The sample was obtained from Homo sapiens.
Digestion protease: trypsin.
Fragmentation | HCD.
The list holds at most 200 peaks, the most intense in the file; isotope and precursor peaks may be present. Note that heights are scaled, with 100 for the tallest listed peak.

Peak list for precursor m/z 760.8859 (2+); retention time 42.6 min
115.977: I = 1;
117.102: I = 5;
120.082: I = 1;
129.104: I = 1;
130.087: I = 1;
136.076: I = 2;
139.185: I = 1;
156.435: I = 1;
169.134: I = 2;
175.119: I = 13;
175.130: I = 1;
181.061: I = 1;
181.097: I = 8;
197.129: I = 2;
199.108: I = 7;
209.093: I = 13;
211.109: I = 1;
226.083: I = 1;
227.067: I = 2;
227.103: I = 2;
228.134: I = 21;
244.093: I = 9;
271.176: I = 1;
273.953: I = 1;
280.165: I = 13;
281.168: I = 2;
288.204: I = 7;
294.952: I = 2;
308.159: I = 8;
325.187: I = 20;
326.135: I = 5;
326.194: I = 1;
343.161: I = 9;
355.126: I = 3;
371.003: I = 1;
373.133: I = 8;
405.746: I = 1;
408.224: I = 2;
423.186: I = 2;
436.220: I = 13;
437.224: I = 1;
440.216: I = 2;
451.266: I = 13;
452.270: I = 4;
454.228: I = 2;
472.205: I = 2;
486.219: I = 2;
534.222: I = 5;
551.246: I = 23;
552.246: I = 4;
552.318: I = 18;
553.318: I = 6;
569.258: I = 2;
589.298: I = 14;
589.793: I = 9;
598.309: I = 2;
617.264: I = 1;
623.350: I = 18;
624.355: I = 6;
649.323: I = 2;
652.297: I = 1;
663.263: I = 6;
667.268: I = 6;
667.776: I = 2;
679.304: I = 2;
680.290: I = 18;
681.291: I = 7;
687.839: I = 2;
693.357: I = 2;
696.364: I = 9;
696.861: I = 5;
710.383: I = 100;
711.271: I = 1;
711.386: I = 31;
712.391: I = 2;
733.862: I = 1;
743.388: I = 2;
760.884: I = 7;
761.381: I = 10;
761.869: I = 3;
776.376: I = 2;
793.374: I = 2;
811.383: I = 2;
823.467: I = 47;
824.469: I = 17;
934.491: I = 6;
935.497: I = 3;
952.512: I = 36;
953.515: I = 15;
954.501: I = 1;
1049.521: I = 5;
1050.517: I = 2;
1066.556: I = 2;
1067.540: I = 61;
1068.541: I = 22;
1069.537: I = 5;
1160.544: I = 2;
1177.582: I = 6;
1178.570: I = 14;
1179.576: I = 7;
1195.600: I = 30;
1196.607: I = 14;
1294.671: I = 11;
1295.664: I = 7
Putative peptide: EPVQN[+0.9840]EISATYIR
Match probability: 0.99
Next best: n/a
Modified residues: deamidation on N5
Bonds covered: 12 of 12
Protein's organism: Homo sapiens
Precursor neutral mass: 1519.757 Da
Order not fixed by the main ion series: none
Peak identities:
- 136.076: imm Y
- 169.134: internal PV-CO
- 175.119: y(1)
- 197.129: internal PV
- 199.108: a(2)
- 209.093: b(2)-H2O
- 227.103: b(2)
- 228.134: internal VQ
- 244.093: internal QN[+0.9840]
- 271.176: y(2)-NH3
- 288.204: y(2)
- 308.159: b(3)-H2O
- 325.187: internal PVQ
- 343.161: internal VQN[+0.9840]
- 355.126: internal QN[+0.9840]E-H2O
- 373.133: internal QN[+0.9840]E
- 423.186: internal SATY
- 436.220: b(4)-H2O
- 437.224: b(4)-H2O 13C
- 440.216: internal PVQN[+0.9840]
- 451.266: y(3)
- 452.270: y(3) 13C
- 454.228: b(4)
- 472.205: internal VQN[+0.9840]E
- 486.219: internal QN[+0.9840]EI
- 551.246: b(5)-H2O
- 552.246: b(5)-H2O 13C
- 552.318: y(4)
- 553.318: y(4) 13C
- 569.258: b(5)
- 589.298: y(10)-H2O++
- 598.309: y(10)++
- 623.350: y(5)
- 624.355: y(5) 13C
- 680.290: b(6)-H2O
- 681.291: b(6)-H2O 13C
- 693.357: y(6)-NH3
- 696.364: y(12)++
- 696.861: y(12)++ 13C
- 710.383: y(6)
- 711.386: y(6) 13C
- 712.391: y(6) 13C2
- 760.884: parent++
- 761.381: parent++ 13C
- 793.374: b(7)-H2O
- 811.383: b(7)
- 823.467: y(7)
- 824.469: y(7) 13C
- 934.491: y(8)-H2O
- 935.497: y(8)-H2O 13C
- 952.512: y(8)
- 953.515: y(8) 13C
- 1049.521: y(9)-H2O
- 1050.517: y(9)-H2O 13C
- 1067.540: y(9)
- 1068.541: y(9) 13C
- 1069.537: y(9) 13C2
- 1177.582: y(10)-H2O
- 1178.570: y(10)-NH3
- 1179.576: y(10)-NH3 13C
- 1195.600: y(10)
- 1196.607: y(10) 13C
- 1294.671: y(11)
- 1295.664: y(11) 13C